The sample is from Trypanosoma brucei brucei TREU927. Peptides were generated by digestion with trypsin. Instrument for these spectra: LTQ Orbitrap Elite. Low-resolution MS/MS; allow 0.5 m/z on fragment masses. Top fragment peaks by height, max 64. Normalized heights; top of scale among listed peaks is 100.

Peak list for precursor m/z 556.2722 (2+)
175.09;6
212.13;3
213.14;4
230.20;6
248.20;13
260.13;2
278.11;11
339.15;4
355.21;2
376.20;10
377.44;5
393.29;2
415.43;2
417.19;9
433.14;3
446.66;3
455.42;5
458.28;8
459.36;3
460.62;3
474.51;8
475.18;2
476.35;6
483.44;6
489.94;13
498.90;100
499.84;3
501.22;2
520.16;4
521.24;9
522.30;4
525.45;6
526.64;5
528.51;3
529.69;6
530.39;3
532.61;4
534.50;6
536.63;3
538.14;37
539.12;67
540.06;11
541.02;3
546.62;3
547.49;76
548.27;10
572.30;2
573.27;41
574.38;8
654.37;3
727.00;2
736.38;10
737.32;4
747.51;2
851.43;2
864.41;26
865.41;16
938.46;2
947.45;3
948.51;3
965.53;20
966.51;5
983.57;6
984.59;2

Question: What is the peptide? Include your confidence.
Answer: DSVRDYQTK
Confidence: firm, 99%
Other possibilities: n/a

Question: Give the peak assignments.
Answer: a2 (175.09) | y2-H2O (230.20) | y2 (248.20) | b5-H2O²⁺ (278.11) | y3 (376.20) | b4 (458.28) | b4 13C (459.36) | y8-H2O²⁺ (489.94) | y8²⁺ (498.90) | y4-H2O (521.24) | y4 (539.12) | y4 13C (540.06) | p-H2O²⁺ (547.49) | b5 (573.27) | b5 13C (574.38) | y5 (654.37) | b6 (736.38) | b6 13C (737.32) | b7 (864.41) | b7 13C (865.41) | b8-H2O (947.45) | b8 (965.53) | b8 13C (966.51)

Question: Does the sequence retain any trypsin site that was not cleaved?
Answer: Cleavage did not occur after R4; the total is 1.

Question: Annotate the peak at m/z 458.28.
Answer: m/z 458.28 corresponds to b4, i.e. the first 4 residues (DSVR), charge 1+.

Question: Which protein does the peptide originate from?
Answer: Uncharacterized protein (30M24.380, Q586P5), residues 1164 to 1172.